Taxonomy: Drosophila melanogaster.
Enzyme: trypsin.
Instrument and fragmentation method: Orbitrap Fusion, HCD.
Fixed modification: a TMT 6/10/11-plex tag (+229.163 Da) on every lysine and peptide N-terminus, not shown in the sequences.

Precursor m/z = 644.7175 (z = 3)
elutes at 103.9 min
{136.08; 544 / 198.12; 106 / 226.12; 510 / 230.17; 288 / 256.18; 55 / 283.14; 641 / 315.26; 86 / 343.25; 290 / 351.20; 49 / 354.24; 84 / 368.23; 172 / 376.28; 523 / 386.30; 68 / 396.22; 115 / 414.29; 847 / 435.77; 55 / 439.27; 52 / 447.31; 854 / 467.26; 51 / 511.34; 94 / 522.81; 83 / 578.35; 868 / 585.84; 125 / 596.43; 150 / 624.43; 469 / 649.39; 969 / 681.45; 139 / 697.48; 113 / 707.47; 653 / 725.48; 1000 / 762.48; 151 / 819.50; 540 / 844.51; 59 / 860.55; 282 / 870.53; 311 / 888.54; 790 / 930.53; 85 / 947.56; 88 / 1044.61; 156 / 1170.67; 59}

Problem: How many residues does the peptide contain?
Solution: The peptide has 14 residues.

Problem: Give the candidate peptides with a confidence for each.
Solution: LAPITYPQGLAMAK
Conf.: almost certain

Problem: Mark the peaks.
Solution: Y immonium = 136.08, int. PQ-CO = 198.12, int. PQ = 226.12, cleaved tag = 230.17, int. PQG = 283.14, a1 = 315.26, b1 = 343.25, y1 = 376.28, a2 = 386.30, int. PQGL = 396.22, b2 = 414.29, y2 = 447.31, int. PQGLA = 467.26, b3 = 511.34, y8^2 = 522.81, y3 = 578.35, a4 = 596.43, b4 = 624.43, y4 = 649.39, a5 = 697.48, b5-H2O = 707.47, b5 = 725.48, y5 = 762.48, y6 = 819.50, a6 = 860.55, b6-H2O = 870.53, b6 = 888.54, y7-NH3 = 930.53, y7 = 947.56, y8 = 1044.61, b9 = 1170.67

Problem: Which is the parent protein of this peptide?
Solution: Ras-related protein Rac1 (Rac1, P40792), residues 134 to 147.

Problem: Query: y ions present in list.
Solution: y1, y2, y3, y4, y5, y6, y7 and y8.

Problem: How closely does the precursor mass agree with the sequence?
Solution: Error -0.7 ppm vs. calculated m/z 644.7179.